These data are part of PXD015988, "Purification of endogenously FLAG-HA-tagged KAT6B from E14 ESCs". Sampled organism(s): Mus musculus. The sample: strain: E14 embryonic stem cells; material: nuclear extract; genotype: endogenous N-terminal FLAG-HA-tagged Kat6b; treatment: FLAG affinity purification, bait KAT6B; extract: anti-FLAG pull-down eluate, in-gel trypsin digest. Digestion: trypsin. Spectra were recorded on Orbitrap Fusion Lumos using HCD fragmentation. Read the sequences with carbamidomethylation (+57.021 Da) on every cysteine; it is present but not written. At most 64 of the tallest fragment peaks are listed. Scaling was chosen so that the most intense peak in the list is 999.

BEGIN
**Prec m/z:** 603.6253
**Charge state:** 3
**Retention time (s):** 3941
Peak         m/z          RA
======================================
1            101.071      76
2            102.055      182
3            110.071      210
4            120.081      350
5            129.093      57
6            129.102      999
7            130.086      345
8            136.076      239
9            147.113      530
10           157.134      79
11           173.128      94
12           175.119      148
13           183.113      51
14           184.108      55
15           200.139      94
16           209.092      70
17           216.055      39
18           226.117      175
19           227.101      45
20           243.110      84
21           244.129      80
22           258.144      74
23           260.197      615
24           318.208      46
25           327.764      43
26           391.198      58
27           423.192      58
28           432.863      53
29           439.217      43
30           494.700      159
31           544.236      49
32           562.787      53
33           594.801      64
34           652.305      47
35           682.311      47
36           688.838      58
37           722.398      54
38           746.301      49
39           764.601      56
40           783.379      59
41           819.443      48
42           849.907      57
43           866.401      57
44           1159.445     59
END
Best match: DKFNECGHVLYADIK - near certain
Modifications: only the fixed ones
Calculated monoisotopic mass: 1807.8563 Da
Bonds covered: 7 of 14
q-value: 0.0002
Protein match: Heterogeneous nuclear ribonucleoprotein M (Hnrnpm, Q9D0E1)
Protein positions: 670-684
Neutral mass: 1807.854 Da
Peak assignments:
y1	147.113
y2	260.197
y6	722.398
y13++	783.379
b2	244.129
b3	391.198
b8++	494.700
b9++	544.236
b11++	682.311
y1-H2O	129.102
y1-NH3	130.086
b2-H2O	226.117
b2-NH3	227.101
imm E	102.055
imm H	110.071
imm F	120.081
imm Y	136.076